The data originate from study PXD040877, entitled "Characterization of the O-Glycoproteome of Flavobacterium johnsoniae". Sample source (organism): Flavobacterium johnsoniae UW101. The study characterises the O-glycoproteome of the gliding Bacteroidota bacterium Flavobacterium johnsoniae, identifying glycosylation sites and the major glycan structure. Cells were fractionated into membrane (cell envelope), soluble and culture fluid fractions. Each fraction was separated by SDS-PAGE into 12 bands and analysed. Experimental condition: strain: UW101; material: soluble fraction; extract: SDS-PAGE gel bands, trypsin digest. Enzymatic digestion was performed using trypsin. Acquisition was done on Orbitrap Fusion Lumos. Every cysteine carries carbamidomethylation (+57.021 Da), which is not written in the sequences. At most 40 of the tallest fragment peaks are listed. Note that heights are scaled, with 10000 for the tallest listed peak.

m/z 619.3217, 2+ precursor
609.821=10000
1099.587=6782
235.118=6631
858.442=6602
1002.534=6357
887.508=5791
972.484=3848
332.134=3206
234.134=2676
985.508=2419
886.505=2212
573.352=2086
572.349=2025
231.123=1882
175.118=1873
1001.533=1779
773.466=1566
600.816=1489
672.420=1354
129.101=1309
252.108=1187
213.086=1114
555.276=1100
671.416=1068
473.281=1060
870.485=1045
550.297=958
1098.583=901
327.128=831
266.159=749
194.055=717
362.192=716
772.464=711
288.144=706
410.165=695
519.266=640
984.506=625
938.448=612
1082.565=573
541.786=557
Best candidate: KHNPIEGTWR (confidence 0.99)
Modifications: none
Monoisotopic mass: 1236.6364 Da
Precursor mass error: -6.1 ppm
Explained intensity: 18%
Cleavages seen: 5 of 9
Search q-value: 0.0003
Source protein: Hypothetical lipoprotein (Fjoh_4891, A5FA84)
Organism: Flavobacterium johnsoniae
Order not shown by the fragments: P4-E6, G7-W9
Fragment assignments:
- 175.118: y1 +R
- 519.266: y4 +GTW
- 858.442: y7 +PIE
- 972.484: y8 +N
- 555.276: y9++ +H
- 266.159: b2 +KH
- 362.192: b3-H2O